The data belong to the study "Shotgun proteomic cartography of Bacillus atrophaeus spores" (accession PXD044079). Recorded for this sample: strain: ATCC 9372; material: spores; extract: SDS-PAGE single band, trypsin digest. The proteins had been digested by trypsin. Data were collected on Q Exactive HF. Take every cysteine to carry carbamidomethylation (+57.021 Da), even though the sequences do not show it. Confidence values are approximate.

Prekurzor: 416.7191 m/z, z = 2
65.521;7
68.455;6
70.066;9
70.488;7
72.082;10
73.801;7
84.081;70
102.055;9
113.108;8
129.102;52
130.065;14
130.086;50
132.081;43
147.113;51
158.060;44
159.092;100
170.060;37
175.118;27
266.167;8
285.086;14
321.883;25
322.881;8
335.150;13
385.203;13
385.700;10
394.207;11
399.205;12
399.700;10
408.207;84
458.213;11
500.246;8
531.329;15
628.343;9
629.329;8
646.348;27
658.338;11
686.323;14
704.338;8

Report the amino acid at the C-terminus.
Residue: lysine (K).

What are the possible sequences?
KSFAHDK, fairly high

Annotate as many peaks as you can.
[(84.081, "Imm-K-NH3"), (129.102, "y1-H2O"), (130.086, "y1-NH3"), (147.113, "y1"), (335.150, "b6-NH3^2+"), (399.205, "y3"), (408.207, "p-NH3^2+"), (686.323, "b6"), (704.338, "y6")]

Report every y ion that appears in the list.
y1, y3 and y6.